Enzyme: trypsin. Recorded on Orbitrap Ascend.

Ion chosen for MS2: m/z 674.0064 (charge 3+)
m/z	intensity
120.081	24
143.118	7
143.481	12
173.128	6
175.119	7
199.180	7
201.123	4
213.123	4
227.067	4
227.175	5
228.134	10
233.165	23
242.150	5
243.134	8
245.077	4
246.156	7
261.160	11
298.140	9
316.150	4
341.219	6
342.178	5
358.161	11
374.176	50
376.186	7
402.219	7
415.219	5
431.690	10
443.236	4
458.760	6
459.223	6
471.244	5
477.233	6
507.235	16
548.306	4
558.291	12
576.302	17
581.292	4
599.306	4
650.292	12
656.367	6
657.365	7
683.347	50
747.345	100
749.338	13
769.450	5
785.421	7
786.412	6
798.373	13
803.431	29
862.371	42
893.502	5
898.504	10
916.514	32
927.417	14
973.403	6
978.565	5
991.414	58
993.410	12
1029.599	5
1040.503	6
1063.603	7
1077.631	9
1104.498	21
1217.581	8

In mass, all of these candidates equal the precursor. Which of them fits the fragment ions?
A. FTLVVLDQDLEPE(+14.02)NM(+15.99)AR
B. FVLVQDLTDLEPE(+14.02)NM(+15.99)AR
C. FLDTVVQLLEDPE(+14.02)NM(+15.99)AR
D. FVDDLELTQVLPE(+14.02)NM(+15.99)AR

Candidate C, FLDTVVQLLEDPE(+14.02)NM(+15.99)AR. Matches among the b and y ions: 8 for A, 8 for B, 18 for C and 6 for D.

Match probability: 90%
Peaks accounted for:
747.345 y6
991.414 y8
683.347 y6-CH4SO
374.176 y6++
862.371 y7
916.514 b8
803.431 b7
120.081 imm(F)
233.165 a2
1104.498 y9
576.302 b5
507.235 y4
927.417 y8-CH4SO
798.373 y7-CH4SO
558.291 b5-H2O
650.292 y5
261.160 b2
358.161 internal-LED
431.690 y7++
228.134 internal-VQ
898.504 b8-H2O
298.140 internal-DTV-H2O
243.134 internal-LE
1217.581 y10
376.186 b3
785.421 b7-H2O
175.119 y1
657.365 b6-H2O
199.180 internal-LL-CO
246.156 y2
341.219 internal-VQL
1040.503 y9-CH4SO
459.223 b4-H2O
477.233 b4
973.403 y8-H2O
173.128 internal-TV-CO
471.244 internal-LLED
1029.599 b9
415.219 internal-DTVV
242.150 internal-QL
227.175 internal-LL
342.178 y6-CH4SO++
548.306 a5
201.123 internal-TV
227.067 internal-ED-H2O
316.150 internal-DTV
443.236 y4-CH4SO
245.077 internal-ED